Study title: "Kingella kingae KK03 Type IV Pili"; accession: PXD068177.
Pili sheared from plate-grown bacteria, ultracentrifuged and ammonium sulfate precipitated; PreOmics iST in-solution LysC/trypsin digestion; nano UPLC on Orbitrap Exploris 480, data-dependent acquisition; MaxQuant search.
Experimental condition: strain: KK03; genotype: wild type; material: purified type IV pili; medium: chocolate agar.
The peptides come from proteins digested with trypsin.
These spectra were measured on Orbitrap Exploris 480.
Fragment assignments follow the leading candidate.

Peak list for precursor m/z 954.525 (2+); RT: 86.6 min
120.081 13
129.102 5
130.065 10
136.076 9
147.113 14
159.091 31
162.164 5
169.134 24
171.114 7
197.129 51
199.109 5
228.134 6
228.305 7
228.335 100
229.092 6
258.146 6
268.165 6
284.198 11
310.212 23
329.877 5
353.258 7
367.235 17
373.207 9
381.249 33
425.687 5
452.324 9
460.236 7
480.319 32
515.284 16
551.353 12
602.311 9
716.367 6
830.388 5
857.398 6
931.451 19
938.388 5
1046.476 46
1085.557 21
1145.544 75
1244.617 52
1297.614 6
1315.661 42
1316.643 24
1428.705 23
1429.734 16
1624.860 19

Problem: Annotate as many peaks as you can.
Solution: 147.11 y1 +K, 515.28 y5, 602.31 y6 +S, 716.37 y7 +N, 931.45 y9 +TN, 1046.48 y10 +D, 1145.54 y11 +V, 1244.62 y12 +V, 1315.66 y13 +A, 1624.86 y16 +PVI, 171.11 b2 +LG, 284.20 b3 +I, 381.25 b4 +P, 480.32 b5 +V, 129.10 y1-H2O, 353.26 a4, 452.32 a5, 169.13 int PV-CO, 197.13 int PV, 229.09 int NN, 268.17 int GIP, 310.21 int IPV, 367.24 int GIPV

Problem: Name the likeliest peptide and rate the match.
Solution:
1. LGIPVIAVVDTNNSPDGVK [almost certain]

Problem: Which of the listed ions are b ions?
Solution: b2, b3, b4 and b5.

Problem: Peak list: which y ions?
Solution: y1, y5, y6, y7, y9, y10, y11, y12, y13 and y16.

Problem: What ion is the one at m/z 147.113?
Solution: The ion y1 gives the peak at m/z 147.113; it corresponds to the last residue (K), charge 1+.